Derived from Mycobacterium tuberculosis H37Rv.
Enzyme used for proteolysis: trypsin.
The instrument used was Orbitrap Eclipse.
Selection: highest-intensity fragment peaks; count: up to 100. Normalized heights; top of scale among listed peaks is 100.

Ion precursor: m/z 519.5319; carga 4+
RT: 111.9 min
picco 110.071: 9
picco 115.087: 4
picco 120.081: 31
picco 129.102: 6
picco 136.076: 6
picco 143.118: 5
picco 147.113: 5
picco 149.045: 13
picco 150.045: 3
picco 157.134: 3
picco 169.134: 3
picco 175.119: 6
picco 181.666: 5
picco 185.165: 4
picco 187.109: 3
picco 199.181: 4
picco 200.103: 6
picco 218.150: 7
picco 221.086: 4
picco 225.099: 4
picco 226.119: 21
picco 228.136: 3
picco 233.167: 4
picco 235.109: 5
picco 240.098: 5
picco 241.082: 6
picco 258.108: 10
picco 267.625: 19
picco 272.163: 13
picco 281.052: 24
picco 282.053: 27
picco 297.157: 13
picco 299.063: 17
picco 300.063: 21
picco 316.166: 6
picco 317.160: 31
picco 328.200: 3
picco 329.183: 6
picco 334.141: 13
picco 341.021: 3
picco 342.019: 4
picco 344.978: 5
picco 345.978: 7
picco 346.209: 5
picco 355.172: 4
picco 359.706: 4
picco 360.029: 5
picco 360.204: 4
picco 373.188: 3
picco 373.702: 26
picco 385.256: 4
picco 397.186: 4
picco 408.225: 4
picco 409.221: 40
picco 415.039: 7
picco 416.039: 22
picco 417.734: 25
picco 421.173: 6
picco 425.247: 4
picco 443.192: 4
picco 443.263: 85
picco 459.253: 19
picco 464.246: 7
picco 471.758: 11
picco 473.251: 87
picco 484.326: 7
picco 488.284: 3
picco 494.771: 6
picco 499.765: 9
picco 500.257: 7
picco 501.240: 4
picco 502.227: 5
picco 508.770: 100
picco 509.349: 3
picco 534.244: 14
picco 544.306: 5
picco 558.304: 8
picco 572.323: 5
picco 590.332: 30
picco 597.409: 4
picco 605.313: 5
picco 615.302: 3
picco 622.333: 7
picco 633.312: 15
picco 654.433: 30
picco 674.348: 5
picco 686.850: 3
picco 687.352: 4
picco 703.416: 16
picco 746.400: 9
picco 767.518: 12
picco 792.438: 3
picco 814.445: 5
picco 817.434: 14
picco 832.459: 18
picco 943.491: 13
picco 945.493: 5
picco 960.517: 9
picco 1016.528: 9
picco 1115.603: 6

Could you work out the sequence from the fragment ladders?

The 4+ precursor at m/z 519.5319 corresponds to a neutral mass of 2074.098 Da.

Series: y; read from: C-terminus; start: water plus a proton (19.018):
y1 147.113: +128.095 = K
y2 218.150: +71.037 = A
y3 346.209: +128.059 = Q
y4 443.263: +97.054 = P
y5 590.332: +147.069 = F
y6 703.416: +113.084 = L/I
y7 832.459: +129.043 = E
y8 960.517: +128.058 = Q
Last y -> MH+ (whole peptide): 1114.59 = an unread stretch

b series, N-terminal residue first, counted from a proton (1.007):
b2 225.099: +224.092 = possibly H + S
b4 397.186: +172.087 = possibly A + T
b5 534.244: +137.058 = H
b6 633.312: +99.068 = V
b7 746.400: +113.088 = L/I
b8 817.434: +71.034 = A
b9 945.493: +128.059 = Q
b10 1016.528: +71.035 = A
b11 1115.603: +99.075 = V

Putting the steps together: {224.092}{172.087}HVLAQAVQELFPQAK. This is not a full sequence. Mass does not tell L from I, so L stands for either.

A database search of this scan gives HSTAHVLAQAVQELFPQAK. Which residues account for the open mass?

HS weighs 224.091, for the gap of 224.092.
TA weighs 172.085, for the gap of 172.087.
Calculated mass 2074.096 Da; observed 2074.098 Da.

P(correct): 99%
Marked peaks:
110.071 Imm-H
120.081 Imm-F
129.102 y1-H2O
147.113 y1
200.103 AQ internal
218.150 y2
225.099 b2
226.119 PQ internal
228.136 VQ internal
240.098 QE-H2O internal
258.108 QE internal
267.625 b5++
297.157 PQA internal
317.160 b6++
328.200 y3-H2O
329.183 y3-NH3
346.209 y3
373.188 FPQ internal
373.702 b7++
397.186 b4
408.225 y7-NH3++
409.221 b8++
443.263 y4
464.246 b9-H2O++
471.758 y8-H2O++
473.251 b9++
499.765 b10-H2O++
500.257 b10-NH3++
508.770 b10++
534.244 b5
558.304 b11++
590.332 y5
605.313 a6
615.302 b6-H2O
622.333 b12++
633.312 b6
686.850 b13++
687.352 b13++ isotope
703.416 y6
746.400 b7
814.445 y7-H2O
817.434 b8
832.459 y7
943.491 y8-NH3
945.493 b9
960.517 y8
1016.528 b10
1115.603 b11